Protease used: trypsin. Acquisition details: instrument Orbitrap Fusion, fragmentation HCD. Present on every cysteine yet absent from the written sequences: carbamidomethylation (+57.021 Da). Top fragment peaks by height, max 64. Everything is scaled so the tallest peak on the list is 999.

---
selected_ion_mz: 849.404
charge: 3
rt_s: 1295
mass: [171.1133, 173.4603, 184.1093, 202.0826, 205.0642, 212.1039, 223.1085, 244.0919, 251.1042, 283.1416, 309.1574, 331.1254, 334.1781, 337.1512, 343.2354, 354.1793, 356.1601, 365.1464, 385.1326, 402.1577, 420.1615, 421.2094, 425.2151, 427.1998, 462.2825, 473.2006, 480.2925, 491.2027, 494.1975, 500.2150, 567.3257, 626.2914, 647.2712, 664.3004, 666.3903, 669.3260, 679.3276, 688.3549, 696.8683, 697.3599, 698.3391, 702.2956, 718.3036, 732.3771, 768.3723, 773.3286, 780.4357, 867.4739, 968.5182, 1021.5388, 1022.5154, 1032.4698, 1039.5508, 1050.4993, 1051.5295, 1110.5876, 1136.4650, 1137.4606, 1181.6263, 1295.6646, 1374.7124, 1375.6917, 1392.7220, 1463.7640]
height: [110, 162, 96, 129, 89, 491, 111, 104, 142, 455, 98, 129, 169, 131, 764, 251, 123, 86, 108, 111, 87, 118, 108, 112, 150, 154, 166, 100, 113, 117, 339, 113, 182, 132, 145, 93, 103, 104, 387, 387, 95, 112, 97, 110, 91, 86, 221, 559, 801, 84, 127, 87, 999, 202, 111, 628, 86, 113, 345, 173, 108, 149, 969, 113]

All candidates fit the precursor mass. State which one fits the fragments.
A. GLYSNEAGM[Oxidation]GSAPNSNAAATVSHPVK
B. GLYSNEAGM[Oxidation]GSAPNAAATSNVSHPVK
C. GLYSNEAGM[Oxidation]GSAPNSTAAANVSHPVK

Answer: B, GLYSNEAGM[Oxidation]GSAPNAAATSNVSHPVK. The b and y ions that match come to 14 for A, 19 for B and 15 for C.

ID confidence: 0.99
Matched peaks: 343.2354 is y3 | 480.2925 is y4 | 567.3257 is y5 | 666.3903 is y6 | 780.4357 is y7 | 867.4739 is y8 | 968.5182 is y9 | 1039.5508 is y10 | 1110.5876 is y11 | 1181.6263 is y12 | 1295.6646 is y13 | 1392.7220 is y14 | 696.8683 is y14++ | 1463.7640 is y15 | 732.3771 is y15++ | 171.1133 is b2 | 334.1781 is b3 | 421.2094 is b4 | 664.3004 is b6 | 462.2825 is y4-H2O | 1021.5388 is y10-H2O | 1022.5154 is y10-NH3 | 1374.7124 is y14-H2O | 1375.6917 is y14-NH3 | 688.3549 is y14-NH3++ | 647.2712 is b6-NH3 | 718.3036 is b7-NH3 | 1136.4650 is b12-H2O | 1137.4606 is b12-NH3 | 184.1093 is int PN-CO | 202.0826 is int SN | 205.0642 is int GM[Oxidation] | 212.1039 is int PN | 223.1085 is int YS-CO | 244.0919 is int NE | 251.1042 is int YS | 283.1416 is int APN | 331.1254 is int SNE | 354.1793 is int APNA | 365.1464 is int YSN | 425.2151 is int PNAAA